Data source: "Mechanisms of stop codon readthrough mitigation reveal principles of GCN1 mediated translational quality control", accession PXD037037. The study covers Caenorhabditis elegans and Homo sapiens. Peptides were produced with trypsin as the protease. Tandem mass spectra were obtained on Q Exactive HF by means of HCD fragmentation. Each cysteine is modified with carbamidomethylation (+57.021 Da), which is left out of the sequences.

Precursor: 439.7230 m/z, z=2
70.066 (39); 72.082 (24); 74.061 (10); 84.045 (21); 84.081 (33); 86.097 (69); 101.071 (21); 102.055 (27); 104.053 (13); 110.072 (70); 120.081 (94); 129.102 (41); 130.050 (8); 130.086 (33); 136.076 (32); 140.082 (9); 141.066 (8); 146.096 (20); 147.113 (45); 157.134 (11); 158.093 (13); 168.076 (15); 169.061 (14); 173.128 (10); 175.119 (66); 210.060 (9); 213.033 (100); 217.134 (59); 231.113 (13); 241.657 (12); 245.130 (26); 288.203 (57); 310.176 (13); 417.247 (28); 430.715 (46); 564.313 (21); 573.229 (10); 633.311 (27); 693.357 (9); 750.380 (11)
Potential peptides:
1. QGEFEIR: secure
Modifications: none
Formula: C38H59N11O13
Monoisotopic mass: 877.4294 Da
Matched intensity: 44%
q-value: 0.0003
Precursor neutral mass: 877.431 Da
Residues the ladder does not order: none
Peak labels:
| m/z | ion |
|---|---|
| 175.12 | y1 |
| 288.20 | y2 |
| 417.25 | y3 |
| 564.31 | y4 |
| 693.36 | y5 |
| 750.38 | y6 |
| 168.08 | b2-H2O |
| 169.06 | b2-NH3 |
| 573.23 | b5-H2O |
| 101.07 | a1 |
| 158.09 | a2 |
| 430.72 | p-H2O++ |
| 84.05 | imm E-H2O |
| 86.10 | imm L/I |
| 102.06 | imm E |
| 120.08 | imm F |